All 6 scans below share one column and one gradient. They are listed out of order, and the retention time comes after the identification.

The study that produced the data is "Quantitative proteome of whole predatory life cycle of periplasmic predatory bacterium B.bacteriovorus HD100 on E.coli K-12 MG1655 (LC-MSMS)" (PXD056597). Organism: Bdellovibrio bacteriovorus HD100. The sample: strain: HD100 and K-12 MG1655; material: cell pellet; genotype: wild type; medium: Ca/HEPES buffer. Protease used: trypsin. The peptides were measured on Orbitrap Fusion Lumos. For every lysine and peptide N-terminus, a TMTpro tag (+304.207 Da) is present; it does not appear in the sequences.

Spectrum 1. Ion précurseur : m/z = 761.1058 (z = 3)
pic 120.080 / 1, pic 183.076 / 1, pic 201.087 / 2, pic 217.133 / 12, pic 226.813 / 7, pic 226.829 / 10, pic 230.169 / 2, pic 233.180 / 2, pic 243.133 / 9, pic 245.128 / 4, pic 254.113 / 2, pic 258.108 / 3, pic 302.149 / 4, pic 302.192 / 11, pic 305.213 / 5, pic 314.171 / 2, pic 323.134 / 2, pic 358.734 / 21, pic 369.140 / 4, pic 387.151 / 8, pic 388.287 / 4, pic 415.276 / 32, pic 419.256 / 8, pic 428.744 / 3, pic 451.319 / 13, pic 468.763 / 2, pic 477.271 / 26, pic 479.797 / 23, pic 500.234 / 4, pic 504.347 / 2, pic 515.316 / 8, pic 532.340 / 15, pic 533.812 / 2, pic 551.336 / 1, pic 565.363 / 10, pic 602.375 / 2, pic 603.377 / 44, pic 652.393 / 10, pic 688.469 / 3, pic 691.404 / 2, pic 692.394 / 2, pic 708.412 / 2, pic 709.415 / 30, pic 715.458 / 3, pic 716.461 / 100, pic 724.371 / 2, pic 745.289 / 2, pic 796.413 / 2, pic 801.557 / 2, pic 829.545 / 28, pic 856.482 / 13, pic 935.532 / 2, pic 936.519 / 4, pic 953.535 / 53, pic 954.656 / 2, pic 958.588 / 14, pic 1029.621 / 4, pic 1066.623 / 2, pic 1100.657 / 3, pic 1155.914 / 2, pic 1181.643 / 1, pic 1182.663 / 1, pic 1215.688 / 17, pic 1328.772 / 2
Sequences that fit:
1. NIALIEAADLPFGSNK - 99%
Ion assignments:
pic 120.080 / 1 <Imm-F>, pic 183.076 / 1 <int. EA-H2O>, pic 201.087 / 2 <int. EA>, pic 217.133 / 12 <int. PF-CO>, pic 226.813 / 7 <?>, pic 226.829 / 10 <?>, pic 230.169 / 2 <?>, pic 233.180 / 2 <?>, pic 243.133 / 9 <int. IE>, pic 245.128 / 4 <int. PF>, pic 254.113 / 2 <?>, pic 258.108 / 3 <int. AAD>, pic 302.149 / 4 <int. PFG>, pic 302.192 / 11 <?>, pic 305.213 / 5 <whole tag>, pic 314.171 / 2 <int. IEA>, pic 323.134 / 2 <?>, pic 358.734 / 21 <?>, pic 369.140 / 4 <?>, pic 387.151 / 8 <int. EAAD>, pic 388.287 / 4 <?>, pic 415.276 / 32 <?>, pic 419.256 / 8 <b1>, pic 428.744 / 3 <y5 2+>, pic 451.319 / 13 <y1>, pic 468.763 / 2 <y6-NH3 2+>, pic 477.271 / 26 <y6 2+>, pic 479.797 / 23 <?>, pic 500.234 / 4 <?>, pic 504.347 / 2 <a2>, pic 515.316 / 8 <b2-NH3>, pic 532.340 / 15 <b2>, pic 533.812 / 2 <y7 2+>, pic 551.336 / 1 <?>, pic 565.363 / 10 <y2>, pic 602.375 / 2 <?>, pic 603.377 / 44 <b3>, pic 652.393 / 10 <y3>, pic 688.469 / 3 <a4>, pic 691.404 / 2 <y4-H2O>, pic 692.394 / 2 <y4-NH3>, pic 708.412 / 2 <?>, pic 709.415 / 30 <y4>, pic 715.458 / 3 <?>, pic 716.461 / 100 <b4>, pic 724.371 / 2 <?>, pic 745.289 / 2 <?>, pic 796.413 / 2 <?>, pic 801.557 / 2 <?>, pic 829.545 / 28 <b5>, pic 856.482 / 13 <y5>, pic 935.532 / 2 <y6-H2O>, pic 936.519 / 4 <?>, pic 953.535 / 53 <y6>, pic 954.656 / 2 <?>, pic 958.588 / 14 <b6>, pic 1029.621 / 4 <b7>, pic 1066.623 / 2 <y7>, pic 1100.657 / 3 <b8>, pic 1155.914 / 2 <?>, pic 1181.643 / 1 <y8>, pic 1182.663 / 1 <?>, pic 1215.688 / 17 <b9>, pic 1328.772 / 2 <b10>
tR = 86.9 min

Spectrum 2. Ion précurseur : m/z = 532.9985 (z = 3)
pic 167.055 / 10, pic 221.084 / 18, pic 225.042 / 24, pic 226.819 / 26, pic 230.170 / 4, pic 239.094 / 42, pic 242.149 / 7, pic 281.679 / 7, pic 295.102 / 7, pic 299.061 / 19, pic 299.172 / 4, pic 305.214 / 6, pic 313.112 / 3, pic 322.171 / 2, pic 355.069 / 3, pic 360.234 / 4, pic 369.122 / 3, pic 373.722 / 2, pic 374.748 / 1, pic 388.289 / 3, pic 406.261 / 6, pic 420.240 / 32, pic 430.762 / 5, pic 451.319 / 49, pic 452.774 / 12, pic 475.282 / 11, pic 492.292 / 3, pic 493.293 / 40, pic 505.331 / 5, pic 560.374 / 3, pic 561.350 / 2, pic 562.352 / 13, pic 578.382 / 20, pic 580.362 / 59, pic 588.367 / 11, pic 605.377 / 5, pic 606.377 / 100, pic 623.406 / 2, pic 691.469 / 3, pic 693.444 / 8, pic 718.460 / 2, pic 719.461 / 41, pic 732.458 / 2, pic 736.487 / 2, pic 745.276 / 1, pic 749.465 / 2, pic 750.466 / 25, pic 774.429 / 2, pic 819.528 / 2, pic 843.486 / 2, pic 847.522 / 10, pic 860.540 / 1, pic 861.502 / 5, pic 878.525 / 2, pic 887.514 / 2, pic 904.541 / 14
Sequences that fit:
1. TSILQGLEK - 99%
Ion assignments:
pic 167.055 / 10 <?>, pic 221.084 / 18 <?>, pic 225.042 / 24 <?>, pic 226.819 / 26 <?>, pic 230.170 / 4 <?>, pic 239.094 / 42 <?>, pic 242.149 / 7 <int. LQ>, pic 281.679 / 7 <y2-H2O 2+>, pic 295.102 / 7 <?>, pic 299.061 / 19 <?>, pic 299.172 / 4 <int. LQG>, pic 305.214 / 6 <whole tag>, pic 313.112 / 3 <?>, pic 322.171 / 2 <?>, pic 355.069 / 3 <?>, pic 360.234 / 4 <?>, pic 369.122 / 3 <?>, pic 373.722 / 2 <?>, pic 374.748 / 1 <?>, pic 388.289 / 3 <?>, pic 406.261 / 6 <b1>, pic 420.240 / 32 <?>, pic 430.762 / 5 <y5-H2O 2+>, pic 451.319 / 49 <y1>, pic 452.774 / 12 <?>, pic 475.282 / 11 <b2-H2O>, pic 492.292 / 3 <?>, pic 493.293 / 40 <b2>, pic 505.331 / 5 <?>, pic 560.374 / 3 <?>, pic 561.350 / 2 <?>, pic 562.352 / 13 <y2-H2O>, pic 578.382 / 20 <a3>, pic 580.362 / 59 <y2>, pic 588.367 / 11 <b3-H2O>, pic 605.377 / 5 <?>, pic 606.377 / 100 <b3>, pic 623.406 / 2 <?>, pic 691.469 / 3 <a4>, pic 693.444 / 8 <y3>, pic 718.460 / 2 <?>, pic 719.461 / 41 <b4>, pic 732.458 / 2 <y4-H2O>, pic 736.487 / 2 <?>, pic 745.276 / 1 <?>, pic 749.465 / 2 <?>, pic 750.466 / 25 <y4>, pic 774.429 / 2 <?>, pic 819.528 / 2 <a5>, pic 843.486 / 2 <?>, pic 847.522 / 10 <b5>, pic 860.540 / 1 <?>, pic 861.502 / 5 <y5-NH3>, pic 878.525 / 2 <y5>, pic 887.514 / 2 <b6-NH3>, pic 904.541 / 14 <b6>
tR = 74.4 min

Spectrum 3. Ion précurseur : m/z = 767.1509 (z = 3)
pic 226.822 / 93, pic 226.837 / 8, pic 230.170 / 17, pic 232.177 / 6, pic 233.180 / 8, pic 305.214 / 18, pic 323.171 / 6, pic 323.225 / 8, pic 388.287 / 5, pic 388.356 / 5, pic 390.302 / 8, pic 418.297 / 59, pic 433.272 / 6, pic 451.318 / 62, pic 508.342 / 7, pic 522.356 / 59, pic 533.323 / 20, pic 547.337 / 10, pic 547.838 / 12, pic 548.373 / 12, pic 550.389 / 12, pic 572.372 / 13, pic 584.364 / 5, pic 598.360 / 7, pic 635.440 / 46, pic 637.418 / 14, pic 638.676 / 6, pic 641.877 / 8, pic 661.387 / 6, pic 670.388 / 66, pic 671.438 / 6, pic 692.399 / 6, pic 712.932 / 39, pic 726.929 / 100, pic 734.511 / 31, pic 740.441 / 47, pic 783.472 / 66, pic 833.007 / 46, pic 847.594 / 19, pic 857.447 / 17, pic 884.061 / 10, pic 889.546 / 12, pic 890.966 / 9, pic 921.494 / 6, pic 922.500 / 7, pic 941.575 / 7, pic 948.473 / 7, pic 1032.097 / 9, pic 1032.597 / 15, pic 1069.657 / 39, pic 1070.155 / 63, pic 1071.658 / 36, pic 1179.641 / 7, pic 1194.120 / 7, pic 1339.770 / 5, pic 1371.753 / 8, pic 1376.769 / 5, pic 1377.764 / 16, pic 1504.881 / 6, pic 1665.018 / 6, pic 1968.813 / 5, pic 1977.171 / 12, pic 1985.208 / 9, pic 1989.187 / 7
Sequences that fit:
1. LDKETSGIIVIAK - 99%
Ion assignments:
pic 226.822 / 93 <?>, pic 226.837 / 8 <?>, pic 230.170 / 17 <?>, pic 232.177 / 6 <?>, pic 233.180 / 8 <?>, pic 305.214 / 18 <whole tag>, pic 323.171 / 6 <?>, pic 323.225 / 8 <?>, pic 388.287 / 5 <?>, pic 388.356 / 5 <?>, pic 390.302 / 8 <a1>, pic 418.297 / 59 <b1>, pic 433.272 / 6 <?>, pic 451.318 / 62 <y1>, pic 508.342 / 7 <?>, pic 522.356 / 59 <y2>, pic 533.323 / 20 <b2>, pic 547.337 / 10 <?>, pic 547.838 / 12 <b4 2+>, pic 548.373 / 12 <?>, pic 550.389 / 12 <?>, pic 572.372 / 13 <?>, pic 584.364 / 5 <?>, pic 598.360 / 7 <b5 2+>, pic 635.440 / 46 <y3>, pic 637.418 / 14 <?>, pic 638.676 / 6 <?>, pic 641.877 / 8 <b6 2+>, pic 661.387 / 6 <b7-H2O 2+>, pic 670.388 / 66 <b7 2+>, pic 671.438 / 6 <?>, pic 692.399 / 6 <?>, pic 712.932 / 39 <?>, pic 726.929 / 100 <b8 2+>, pic 734.511 / 31 <y4>, pic 740.441 / 47 <?>, pic 783.472 / 66 <b9 2+>, pic 833.007 / 46 <b10 2+>, pic 847.594 / 19 <y5>, pic 857.447 / 17 <?>, pic 884.061 / 10 <y11 2+>, pic 889.546 / 12 <b11 2+>, pic 890.966 / 9 <?>, pic 921.494 / 6 <?>, pic 922.500 / 7 <?>, pic 941.575 / 7 <y12 2+>, pic 948.473 / 7 <?>, pic 1032.097 / 9 <?>, pic 1032.597 / 15 <?>, pic 1069.657 / 39 <?>, pic 1070.155 / 63 <?>, pic 1071.658 / 36 <?>, pic 1179.641 / 7 <?>, pic 1194.120 / 7 <?>, pic 1339.770 / 5 <b7>, pic 1371.753 / 8 <?>, pic 1376.769 / 5 <?>, pic 1377.764 / 16 <?>, pic 1504.881 / 6 <?>, pic 1665.018 / 6 <b10>, pic 1968.813 / 5 <?>, pic 1977.171 / 12 <?>, pic 1985.208 / 9 <?>, pic 1989.187 / 7 <?>
tR = 75.0 min

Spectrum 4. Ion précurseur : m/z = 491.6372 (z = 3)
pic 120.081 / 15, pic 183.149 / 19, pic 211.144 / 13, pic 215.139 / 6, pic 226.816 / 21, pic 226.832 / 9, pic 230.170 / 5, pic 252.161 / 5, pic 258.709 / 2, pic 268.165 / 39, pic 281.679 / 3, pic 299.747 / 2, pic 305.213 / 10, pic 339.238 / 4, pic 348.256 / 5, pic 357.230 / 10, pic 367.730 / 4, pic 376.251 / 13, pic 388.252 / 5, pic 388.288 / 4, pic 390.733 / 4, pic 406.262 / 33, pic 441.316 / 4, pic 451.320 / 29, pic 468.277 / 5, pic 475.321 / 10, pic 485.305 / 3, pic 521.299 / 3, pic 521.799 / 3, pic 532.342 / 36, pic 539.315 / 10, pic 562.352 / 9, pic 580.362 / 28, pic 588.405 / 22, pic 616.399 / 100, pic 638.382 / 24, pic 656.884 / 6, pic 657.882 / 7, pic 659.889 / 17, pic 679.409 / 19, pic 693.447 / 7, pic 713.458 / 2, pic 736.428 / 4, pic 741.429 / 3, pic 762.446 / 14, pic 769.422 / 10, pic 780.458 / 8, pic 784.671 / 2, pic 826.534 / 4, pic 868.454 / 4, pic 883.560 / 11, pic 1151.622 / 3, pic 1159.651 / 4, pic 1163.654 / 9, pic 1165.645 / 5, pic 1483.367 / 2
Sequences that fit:
1. AVGFTLEK - 99%
Ion assignments:
pic 120.081 / 15 <Imm-F>, pic 183.149 / 19 <?>, pic 211.144 / 13 <?>, pic 215.139 / 6 <?>, pic 226.816 / 21 <?>, pic 226.832 / 9 <?>, pic 230.170 / 5 <?>, pic 252.161 / 5 <?>, pic 258.709 / 2 <?>, pic 268.165 / 39 <?>, pic 281.679 / 3 <y2-H2O 2+>, pic 299.747 / 2 <?>, pic 305.213 / 10 <whole tag>, pic 339.238 / 4 <?>, pic 348.256 / 5 <a1>, pic 357.230 / 10 <?>, pic 367.730 / 4 <?>, pic 376.251 / 13 <b1>, pic 388.252 / 5 <?>, pic 388.288 / 4 <?>, pic 390.733 / 4 <?>, pic 406.262 / 33 <?>, pic 441.316 / 4 <?>, pic 451.320 / 29 <y1>, pic 468.277 / 5 <?>, pic 475.321 / 10 <b2>, pic 485.305 / 3 <?>, pic 521.299 / 3 <?>, pic 521.799 / 3 <?>, pic 532.342 / 36 <b3>, pic 539.315 / 10 <?>, pic 562.352 / 9 <y2-H2O>, pic 580.362 / 28 <y2>, pic 588.405 / 22 <?>, pic 616.399 / 100 <?>, pic 638.382 / 24 <?>, pic 656.884 / 6 <?>, pic 657.882 / 7 <?>, pic 659.889 / 17 <?>, pic 679.409 / 19 <b4>, pic 693.447 / 7 <y3>, pic 713.458 / 2 <?>, pic 736.428 / 4 <?>, pic 741.429 / 3 <?>, pic 762.446 / 14 <b5-H2O>, pic 769.422 / 10 <?>, pic 780.458 / 8 <b5>, pic 784.671 / 2 <?>, pic 826.534 / 4 <?>, pic 868.454 / 4 <?>, pic 883.560 / 11 <?>, pic 1151.622 / 3 <?>, pic 1159.651 / 4 <?>, pic 1163.654 / 9 <?>, pic 1165.645 / 5 <?>, pic 1483.367 / 2 <?>
tR = 70.2 min

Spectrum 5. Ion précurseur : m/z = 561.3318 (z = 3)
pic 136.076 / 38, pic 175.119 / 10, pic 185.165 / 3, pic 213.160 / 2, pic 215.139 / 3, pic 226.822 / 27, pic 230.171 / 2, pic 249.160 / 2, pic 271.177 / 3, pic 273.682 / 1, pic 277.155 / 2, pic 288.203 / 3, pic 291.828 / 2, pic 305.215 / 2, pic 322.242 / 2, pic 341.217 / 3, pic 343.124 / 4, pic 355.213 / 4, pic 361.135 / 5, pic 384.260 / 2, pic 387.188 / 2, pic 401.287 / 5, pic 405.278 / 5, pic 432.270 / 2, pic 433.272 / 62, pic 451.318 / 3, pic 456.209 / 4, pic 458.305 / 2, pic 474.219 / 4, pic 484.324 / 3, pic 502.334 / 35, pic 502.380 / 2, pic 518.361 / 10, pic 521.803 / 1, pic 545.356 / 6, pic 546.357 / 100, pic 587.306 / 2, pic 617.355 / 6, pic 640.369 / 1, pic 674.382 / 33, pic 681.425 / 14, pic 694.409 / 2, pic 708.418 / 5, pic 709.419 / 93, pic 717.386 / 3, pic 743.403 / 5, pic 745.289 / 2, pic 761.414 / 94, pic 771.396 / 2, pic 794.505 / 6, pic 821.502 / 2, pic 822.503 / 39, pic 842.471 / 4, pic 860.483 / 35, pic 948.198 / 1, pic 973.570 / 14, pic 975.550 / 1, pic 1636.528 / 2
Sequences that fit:
1. QLYLVSGDTLLR - 99%
Ion assignments:
pic 136.076 / 38 <Imm-Y>, pic 175.119 / 10 <y1>, pic 185.165 / 3 <int. LV-CO>, pic 213.160 / 2 <int. LV>, pic 215.139 / 3 <int. TL>, pic 226.822 / 27 <?>, pic 230.171 / 2 <?>, pic 249.160 / 2 <int. LY-CO>, pic 271.177 / 3 <y2-NH3>, pic 273.682 / 1 <?>, pic 277.155 / 2 <int. LY>, pic 288.203 / 3 <y2>, pic 291.828 / 2 <?>, pic 305.215 / 2 <whole tag>, pic 322.242 / 2 <?>, pic 341.217 / 3 <?>, pic 343.124 / 4 <?>, pic 355.213 / 4 <?>, pic 361.135 / 5 <int. SGDT>, pic 384.260 / 2 <y3-NH3>, pic 387.188 / 2 <int. GDTL>, pic 401.287 / 5 <y3>, pic 405.278 / 5 <a1>, pic 432.270 / 2 <?>, pic 433.272 / 62 <b1>, pic 451.318 / 3 <?>, pic 456.209 / 4 <?>, pic 458.305 / 2 <?>, pic 474.219 / 4 <?>, pic 484.324 / 3 <y4-H2O>, pic 502.334 / 35 <y4>, pic 502.380 / 2 <?>, pic 518.361 / 10 <a2>, pic 521.803 / 1 <?>, pic 545.356 / 6 <?>, pic 546.357 / 100 <b2>, pic 587.306 / 2 <?>, pic 617.355 / 6 <y5>, pic 640.369 / 1 <?>, pic 674.382 / 33 <y6>, pic 681.425 / 14 <a3>, pic 694.409 / 2 <?>, pic 708.418 / 5 <?>, pic 709.419 / 93 <b3>, pic 717.386 / 3 <?>, pic 743.403 / 5 <y7-H2O>, pic 745.289 / 2 <?>, pic 761.414 / 94 <y7>, pic 771.396 / 2 <?>, pic 794.505 / 6 <a4>, pic 821.502 / 2 <?>, pic 822.503 / 39 <b4>, pic 842.471 / 4 <y8-H2O>, pic 860.483 / 35 <y8>, pic 948.198 / 1 <?>, pic 973.570 / 14 <y9>, pic 975.550 / 1 <?>, pic 1636.528 / 2 <?>
tR = 81.0 min

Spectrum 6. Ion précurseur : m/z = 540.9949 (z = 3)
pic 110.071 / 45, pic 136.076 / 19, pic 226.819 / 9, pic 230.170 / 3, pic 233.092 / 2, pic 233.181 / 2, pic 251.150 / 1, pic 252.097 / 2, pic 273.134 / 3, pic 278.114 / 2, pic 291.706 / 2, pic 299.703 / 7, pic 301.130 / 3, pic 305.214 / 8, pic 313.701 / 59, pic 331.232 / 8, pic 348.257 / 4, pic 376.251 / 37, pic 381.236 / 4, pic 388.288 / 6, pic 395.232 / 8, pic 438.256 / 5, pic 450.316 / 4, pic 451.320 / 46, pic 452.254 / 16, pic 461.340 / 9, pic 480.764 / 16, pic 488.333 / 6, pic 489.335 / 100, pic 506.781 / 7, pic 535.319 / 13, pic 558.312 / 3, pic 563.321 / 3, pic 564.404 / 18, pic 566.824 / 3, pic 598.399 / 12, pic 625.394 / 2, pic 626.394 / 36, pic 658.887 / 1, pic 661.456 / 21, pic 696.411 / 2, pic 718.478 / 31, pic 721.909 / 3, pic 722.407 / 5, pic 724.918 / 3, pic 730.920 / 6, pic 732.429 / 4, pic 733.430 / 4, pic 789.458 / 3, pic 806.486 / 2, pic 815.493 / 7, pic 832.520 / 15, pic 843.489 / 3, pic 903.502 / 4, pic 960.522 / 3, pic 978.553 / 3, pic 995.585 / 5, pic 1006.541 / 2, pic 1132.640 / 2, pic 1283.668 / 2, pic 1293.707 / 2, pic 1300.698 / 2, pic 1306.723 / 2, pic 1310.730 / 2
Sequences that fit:
1. AIHYNGPLK - 99%
Ion assignments:
pic 110.071 / 45 <Imm-H>, pic 136.076 / 19 <Imm-Y>, pic 226.819 / 9 <?>, pic 230.170 / 3 <?>, pic 233.092 / 2 <?>, pic 233.181 / 2 <?>, pic 251.150 / 1 <int. IH>, pic 252.097 / 2 <?>, pic 273.134 / 3 <int. HY-CO>, pic 278.114 / 2 <int. YN>, pic 291.706 / 2 <?>, pic 299.703 / 7 <?>, pic 301.130 / 3 <int. HY>, pic 305.214 / 8 <whole tag>, pic 313.701 / 59 <b3 2+>, pic 331.232 / 8 <y3 2+>, pic 348.257 / 4 <a1>, pic 376.251 / 37 <b1>, pic 381.236 / 4 <?>, pic 388.288 / 6 <?>, pic 395.232 / 8 <b4 2+>, pic 438.256 / 5 <?>, pic 450.316 / 4 <?>, pic 451.320 / 46 <y1>, pic 452.254 / 16 <b5 2+>, pic 461.340 / 9 <a2>, pic 480.764 / 16 <b6 2+>, pic 488.333 / 6 <?>, pic 489.335 / 100 <b2>, pic 506.781 / 7 <?>, pic 535.319 / 13 <prec-NH3 3+>, pic 558.312 / 3 <y7-NH3 2+>, pic 563.321 / 3 <?>, pic 564.404 / 18 <y2>, pic 566.824 / 3 <y7 2+>, pic 598.399 / 12 <a3>, pic 625.394 / 2 <?>, pic 626.394 / 36 <b3>, pic 658.887 / 1 <?>, pic 661.456 / 21 <y3>, pic 696.411 / 2 <?>, pic 718.478 / 31 <y4>, pic 721.909 / 3 <?>, pic 722.407 / 5 <?>, pic 724.918 / 3 <?>, pic 730.920 / 6 <?>, pic 732.429 / 4 <?>, pic 733.430 / 4 <?>, pic 789.458 / 3 <b4>, pic 806.486 / 2 <?>, pic 815.493 / 7 <y5-NH3>, pic 832.520 / 15 <y5>, pic 843.489 / 3 <?>, pic 903.502 / 4 <b5>, pic 960.522 / 3 <b6>, pic 978.553 / 3 <y6-NH3>, pic 995.585 / 5 <y6>, pic 1006.541 / 2 <?>, pic 1132.640 / 2 <y7>, pic 1283.668 / 2 <?>, pic 1293.707 / 2 <?>, pic 1300.698 / 2 <?>, pic 1306.723 / 2 <?>, pic 1310.730 / 2 <?>
tR = 54.0 min